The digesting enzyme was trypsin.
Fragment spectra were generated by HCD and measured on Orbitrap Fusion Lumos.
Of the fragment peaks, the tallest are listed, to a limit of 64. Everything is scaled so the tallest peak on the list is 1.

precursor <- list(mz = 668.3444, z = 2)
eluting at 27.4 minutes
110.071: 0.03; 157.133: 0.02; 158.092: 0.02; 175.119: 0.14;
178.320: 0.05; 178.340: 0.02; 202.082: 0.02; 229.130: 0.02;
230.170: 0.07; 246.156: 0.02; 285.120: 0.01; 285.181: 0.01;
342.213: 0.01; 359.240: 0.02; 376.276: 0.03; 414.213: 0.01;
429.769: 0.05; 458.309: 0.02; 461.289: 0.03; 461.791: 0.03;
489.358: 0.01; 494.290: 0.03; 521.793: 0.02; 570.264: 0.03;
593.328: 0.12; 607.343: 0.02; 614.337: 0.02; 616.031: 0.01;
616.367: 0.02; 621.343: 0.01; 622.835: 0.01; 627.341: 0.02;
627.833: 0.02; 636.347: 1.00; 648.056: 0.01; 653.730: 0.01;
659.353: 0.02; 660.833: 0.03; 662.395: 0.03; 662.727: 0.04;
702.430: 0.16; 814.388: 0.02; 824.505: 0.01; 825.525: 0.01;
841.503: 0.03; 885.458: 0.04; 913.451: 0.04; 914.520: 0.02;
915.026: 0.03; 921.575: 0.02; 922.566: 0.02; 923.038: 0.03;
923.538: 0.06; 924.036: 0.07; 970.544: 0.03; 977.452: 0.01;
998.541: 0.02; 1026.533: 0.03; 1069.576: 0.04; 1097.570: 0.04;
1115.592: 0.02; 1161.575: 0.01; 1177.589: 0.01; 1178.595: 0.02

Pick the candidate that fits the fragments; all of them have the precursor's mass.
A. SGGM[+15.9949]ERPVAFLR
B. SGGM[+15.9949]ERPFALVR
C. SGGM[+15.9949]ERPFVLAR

Selected: C, SGGM[+15.9949]ERPFVLAR. Matches among the b and y ions: 6 for A, 7 for B and 10 for C.

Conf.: near certain
Annotation: [(636.347, "p-CH4SO++"), (702.430, "y6"), (175.119, "y1"), (429.769, "y7++"), (913.451, "b9-CH4SO"), (1097.570, "b11-CH4SO"), (1026.533, "b10-CH4SO"), (841.503, "y7-NH3"), (494.290, "y8++"), (970.544, "y8-NH3"), (570.264, "b6-CH4SO"), (229.130, "y2-NH3"), (814.388, "b8-CH4SO"), (202.082, "b3"), (158.092, "y1-NH3"), (359.240, "y3"), (246.156, "y2"), (458.309, "y4"), (977.452, "b9"), (342.213, "y3-NH3"), (1161.575, "b11"), (285.120, "b4-CH4SO")]